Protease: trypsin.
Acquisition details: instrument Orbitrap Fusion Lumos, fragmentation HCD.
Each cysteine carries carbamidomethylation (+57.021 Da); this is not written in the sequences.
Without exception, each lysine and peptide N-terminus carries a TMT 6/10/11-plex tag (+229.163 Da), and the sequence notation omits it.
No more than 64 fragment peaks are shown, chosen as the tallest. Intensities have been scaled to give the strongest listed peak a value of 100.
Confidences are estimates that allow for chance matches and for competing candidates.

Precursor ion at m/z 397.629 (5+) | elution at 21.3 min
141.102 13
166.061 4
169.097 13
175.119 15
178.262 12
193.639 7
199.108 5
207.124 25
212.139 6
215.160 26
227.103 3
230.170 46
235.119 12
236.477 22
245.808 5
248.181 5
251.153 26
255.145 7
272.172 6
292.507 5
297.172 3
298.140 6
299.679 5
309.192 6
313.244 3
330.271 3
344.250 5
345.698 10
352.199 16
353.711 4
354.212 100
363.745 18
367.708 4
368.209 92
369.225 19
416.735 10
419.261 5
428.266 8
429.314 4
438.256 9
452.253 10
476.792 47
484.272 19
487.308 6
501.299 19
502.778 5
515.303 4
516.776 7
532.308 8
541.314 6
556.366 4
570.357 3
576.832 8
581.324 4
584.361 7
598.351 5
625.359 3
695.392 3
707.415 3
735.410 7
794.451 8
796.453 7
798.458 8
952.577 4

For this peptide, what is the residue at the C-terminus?
Arginine [R].

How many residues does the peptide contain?
Residues: 13.

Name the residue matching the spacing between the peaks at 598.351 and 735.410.
Observed 137.059, residue mass 137.059, matched to histidine (H).

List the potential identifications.
RDPHPAEPEKPPR (very strong, 99%)

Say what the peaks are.
141.102 -> int PA-CO, 169.097 -> int PA, 175.119 -> y1, 193.639 -> b1^2, 199.108 -> int EP-CO, 207.124 -> int PH-CO, 227.103 -> int EP, 230.170 -> whole tag, 235.119 -> int PH, 245.808 -> b4^3, 251.153 -> b2^2, 255.145 -> y2-NH3, 272.172 -> y2, 298.140 -> int PAE, 299.679 -> b3^2, 352.199 -> y3-NH3, 363.745 -> y4^2, 368.209 -> b4^2, 369.225 -> y3, 416.735 -> b5^2, 419.261 -> y5-H2O^2, 428.266 -> y5^2, 452.253 -> b6^2, 476.792 -> y6^2, 484.272 -> b2-NH3, 487.308 -> int EK, 501.299 -> b2, 516.776 -> b7^2, 532.308 -> y7-H2O^2, 541.314 -> y7^2, 570.357 -> a3, 576.832 -> y8^2, 581.324 -> b3-NH3, 584.361 -> int PEK, 598.351 -> b3, 625.359 -> y9^2, 707.415 -> a4, 735.410 -> b4, 952.577 -> y6

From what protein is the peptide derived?
Myelin expression factor 2 (A0A8C2N461), residues 25 to 37; number of other genes with the same peptide: 4.